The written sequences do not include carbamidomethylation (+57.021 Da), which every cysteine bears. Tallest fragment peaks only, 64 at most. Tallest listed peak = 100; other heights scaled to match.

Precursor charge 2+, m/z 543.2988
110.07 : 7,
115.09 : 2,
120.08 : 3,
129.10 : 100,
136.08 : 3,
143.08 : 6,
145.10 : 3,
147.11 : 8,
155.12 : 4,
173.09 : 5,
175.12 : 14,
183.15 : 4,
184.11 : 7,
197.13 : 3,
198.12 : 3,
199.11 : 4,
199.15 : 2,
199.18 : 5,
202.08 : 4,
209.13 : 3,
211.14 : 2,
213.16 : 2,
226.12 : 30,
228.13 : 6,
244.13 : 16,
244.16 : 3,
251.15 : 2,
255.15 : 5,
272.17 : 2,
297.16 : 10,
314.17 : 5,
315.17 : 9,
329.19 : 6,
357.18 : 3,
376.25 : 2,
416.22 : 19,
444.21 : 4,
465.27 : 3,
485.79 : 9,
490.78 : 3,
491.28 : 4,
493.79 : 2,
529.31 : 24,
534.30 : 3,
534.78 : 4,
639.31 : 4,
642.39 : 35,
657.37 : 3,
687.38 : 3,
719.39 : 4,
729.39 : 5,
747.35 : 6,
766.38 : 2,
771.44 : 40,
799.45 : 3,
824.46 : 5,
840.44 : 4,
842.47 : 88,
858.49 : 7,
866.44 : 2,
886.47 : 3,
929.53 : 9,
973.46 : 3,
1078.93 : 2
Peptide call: DKAELISGPR
Certainty: almost certain, 99%
Modifications: none; Precursor mass error: -4.3 ppm; Backbone bonds with an ion: 9 of 9; Protein match: Vitamin K-dependent gamma-carboxylase (GGCX, P38435); Protein positions: 20-29; Protein's organism: Homo sapiens; Neutral mass: 1084.583 Da
Annotation: 175.12 y1 | 226.12 b2-18 | 244.13 b2 | 255.15 y2-17 | 272.17 y2 | 297.16 b3-18 | 314.17 int(AEL) | 315.17 b3 | 329.19 y3 | 416.22 y4 | 444.21 b4 | 485.79 y9^2 | 529.31 y5 | 534.30 parent-18^2 | 534.78 parent-17^2 | 642.39 y6 | 771.44 y7 | 824.46 y8-18 | 842.47 y8

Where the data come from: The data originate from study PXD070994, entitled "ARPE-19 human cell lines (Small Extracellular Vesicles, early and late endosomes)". Source organism: Homo sapiens. Recorded for this sample: strain: ARPE-19; material: late endosomes; genotype: wild type. Cleavage enzyme: trypsin. Run on Q Exactive HF.